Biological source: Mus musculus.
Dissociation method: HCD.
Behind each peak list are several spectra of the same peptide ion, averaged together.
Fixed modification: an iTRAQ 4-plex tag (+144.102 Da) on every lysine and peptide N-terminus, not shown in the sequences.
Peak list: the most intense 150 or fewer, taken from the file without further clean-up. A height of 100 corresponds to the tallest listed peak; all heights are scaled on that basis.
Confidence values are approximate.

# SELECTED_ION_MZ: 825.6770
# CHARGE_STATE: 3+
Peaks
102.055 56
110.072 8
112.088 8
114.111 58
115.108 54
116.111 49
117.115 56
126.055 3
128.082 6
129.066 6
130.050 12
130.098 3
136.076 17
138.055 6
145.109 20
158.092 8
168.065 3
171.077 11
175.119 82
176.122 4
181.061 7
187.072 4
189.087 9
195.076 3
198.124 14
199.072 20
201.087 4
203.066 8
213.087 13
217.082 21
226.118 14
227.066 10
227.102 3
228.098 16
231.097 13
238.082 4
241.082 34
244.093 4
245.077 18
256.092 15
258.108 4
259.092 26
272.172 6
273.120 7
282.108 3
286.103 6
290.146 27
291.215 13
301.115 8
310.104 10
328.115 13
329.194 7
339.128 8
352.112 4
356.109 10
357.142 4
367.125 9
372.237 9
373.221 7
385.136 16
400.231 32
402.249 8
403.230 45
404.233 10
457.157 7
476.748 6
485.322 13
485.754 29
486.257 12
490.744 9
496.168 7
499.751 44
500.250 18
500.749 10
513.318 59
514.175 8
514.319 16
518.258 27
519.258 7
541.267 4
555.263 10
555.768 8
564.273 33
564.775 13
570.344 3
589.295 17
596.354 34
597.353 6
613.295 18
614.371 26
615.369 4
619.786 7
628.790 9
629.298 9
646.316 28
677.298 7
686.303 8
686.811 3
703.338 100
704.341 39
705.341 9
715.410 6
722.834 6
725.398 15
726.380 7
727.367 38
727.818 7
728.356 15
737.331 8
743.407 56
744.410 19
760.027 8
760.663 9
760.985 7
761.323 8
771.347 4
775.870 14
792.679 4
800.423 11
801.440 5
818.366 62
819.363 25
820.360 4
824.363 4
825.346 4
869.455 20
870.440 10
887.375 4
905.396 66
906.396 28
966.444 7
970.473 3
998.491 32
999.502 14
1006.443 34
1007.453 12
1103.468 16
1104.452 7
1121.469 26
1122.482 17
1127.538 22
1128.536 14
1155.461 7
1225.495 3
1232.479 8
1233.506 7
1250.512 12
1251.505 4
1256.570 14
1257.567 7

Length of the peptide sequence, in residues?
Length: 22 residues.

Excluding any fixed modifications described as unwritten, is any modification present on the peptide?
Yes. To report: phosphorylation on S8.

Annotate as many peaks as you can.
102.055 Imm-E, 112.088 Imm-R-NH3, 114.111 reporter, 115.108 reporter, 116.111 reporter, 117.115 reporter, 129.066 int. GA, 145.109 intact tag, 158.092 y1-NH3, 171.077 int. TS-H2O, 175.119 y1, 176.122 y1 isotope, 187.072 int. EG, 189.087 int. TS, 199.072 int. DT-H2O, 203.066 int. SD, 213.087 int. TE-H2O, 217.082 int. DT, 227.066 int. ED-H2O, 231.097 int. TE, 241.082 int. EE-H2O, 244.093 int. GAD, 245.077 int. ED, 259.092 int. EE, 273.120 y2-NH3, 290.146 y2, 301.115 int. DGGA, 329.194 b2, 372.237 a3, 400.231 b3, 403.230 y3, 404.233 y3 isotope, 485.322 a4, 500.250 y4-H2O, 513.318 b4, 514.319 b4 isotope, 518.258 y4, 519.258 y4 isotope, 589.295 y5, 596.354 b5-H2O, 597.353 b5-H2O isotope, 646.316 y6, 703.338 y7, 704.341 y7 isotope, 705.341 y7 2nd isotope, 715.410 a6, 725.398 b6-H2O, 743.407 b6, 744.410 b6 isotope, 800.423 b7, 818.366 y8, 819.363 y8 isotope, 820.360 y8 2nd isotope, 869.455 b8-H3PO4, 905.396 y9, 906.396 y9 isotope, 998.491 b9-H3PO4, 999.502 b9-H3PO4 isotope, 1006.443 y10, 1007.453 y10 isotope, 1103.468 y11-H2O, 1104.452 y11-NH3, 1121.469 y11, 1122.482 y11 isotope, 1127.538 b10-H3PO4, 1128.536 b10-H3PO4 isotope, 1250.512 y12, 1251.505 y12 isotope, 1256.570 b11-H3PO4, 1257.567 b11-H3PO4 isotope

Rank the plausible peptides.
#1 PSALTEGS[Phospho]EEEDTSDGGADIDR [0.99]

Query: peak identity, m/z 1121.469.
At m/z 1121.469 the ion is y11, which denotes the last 11 residues (DTSDGGADIDR), charge 1+.

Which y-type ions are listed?
y1, y2, y3, y4, y5, y6, y7, y8, y9, y10, y11 and y12.

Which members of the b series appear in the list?
b2, b3, b4, b6 and b7.